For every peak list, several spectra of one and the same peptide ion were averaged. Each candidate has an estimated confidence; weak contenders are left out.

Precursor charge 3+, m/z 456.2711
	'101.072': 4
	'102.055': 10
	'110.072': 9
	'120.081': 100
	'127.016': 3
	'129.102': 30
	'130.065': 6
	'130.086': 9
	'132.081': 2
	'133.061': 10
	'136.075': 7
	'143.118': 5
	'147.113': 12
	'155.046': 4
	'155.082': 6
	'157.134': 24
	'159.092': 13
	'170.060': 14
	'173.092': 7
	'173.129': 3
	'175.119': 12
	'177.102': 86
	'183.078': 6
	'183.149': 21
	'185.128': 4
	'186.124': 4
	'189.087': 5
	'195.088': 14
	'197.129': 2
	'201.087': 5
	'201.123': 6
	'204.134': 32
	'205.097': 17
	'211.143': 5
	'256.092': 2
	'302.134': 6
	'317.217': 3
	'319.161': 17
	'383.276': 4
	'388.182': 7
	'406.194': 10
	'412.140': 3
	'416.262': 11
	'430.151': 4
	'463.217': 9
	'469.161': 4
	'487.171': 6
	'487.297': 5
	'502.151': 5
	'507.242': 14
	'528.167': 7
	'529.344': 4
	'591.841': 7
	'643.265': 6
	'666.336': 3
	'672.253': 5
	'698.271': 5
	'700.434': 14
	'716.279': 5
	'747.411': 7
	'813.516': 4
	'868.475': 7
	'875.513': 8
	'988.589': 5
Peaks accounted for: 175.119 (y1 +R); 416.262 (y3 +LQ); 529.344 (y4 +L); 747.411 (y6 +SM); 875.513 (y7 +K); 988.589 (y8 +I); 591.841 (y10++ +GH); 185.128 (b2 +AI); 157.134 (a2); 101.072 (Q immonium); 110.072 (H immonium)
Suggested sequence: AIGHIKSMLLQR (90%)
Modified residues: none | Calculated monoisotopic mass: 1365.7915 Da | Share of listed intensity explained: 14% | Bond coverage: 7 of 11 | Protein match: Succinate dehydrogenase iron-sulfur subunit (sdhB, P07014) | Location: 225-236 | Taxon: Escherichia coli | Residues whose order the peaks leave open: A1-I2, G3-H4, S7-M8, L10-Q11

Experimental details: Organism: Escherichia coli. Method used for fragmentation: HCD.